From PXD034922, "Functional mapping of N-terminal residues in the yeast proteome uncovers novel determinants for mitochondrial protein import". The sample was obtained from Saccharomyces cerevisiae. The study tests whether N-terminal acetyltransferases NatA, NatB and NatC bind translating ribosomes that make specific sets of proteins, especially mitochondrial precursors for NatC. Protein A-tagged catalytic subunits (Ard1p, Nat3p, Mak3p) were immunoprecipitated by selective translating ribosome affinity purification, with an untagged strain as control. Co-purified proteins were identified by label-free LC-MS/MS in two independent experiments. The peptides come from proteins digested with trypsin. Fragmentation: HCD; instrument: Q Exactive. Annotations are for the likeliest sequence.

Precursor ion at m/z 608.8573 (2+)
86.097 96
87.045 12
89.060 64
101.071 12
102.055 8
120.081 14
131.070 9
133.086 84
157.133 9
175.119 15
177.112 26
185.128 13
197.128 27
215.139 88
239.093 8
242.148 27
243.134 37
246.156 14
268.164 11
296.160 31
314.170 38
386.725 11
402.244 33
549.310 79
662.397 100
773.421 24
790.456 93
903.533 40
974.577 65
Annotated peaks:
662.397 → y6
86.097 → L/I immonium
790.456 → y7
215.139 → a2
549.310 → y5
974.577 → y9
903.533 → y8
314.170 → b3
243.134 → b2
402.244 → y4
296.160 → b3-H2O
242.148 → int. LQ
773.421 → y7-NH3
175.119 → y1
246.156 → y2
120.081 → F immonium
185.128 → int. LA
101.071 → Q immonium
157.133 → int. LA-CO
102.055 → a1
Peptide: ELALQIFGVAR
How sure: 99%
PTMs: none; Chemical formula: C56H93N15O15; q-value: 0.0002; Protein match: ATP-dependent RNA helicase HAS1 (HAS1, Q03532); Position in protein: 125-135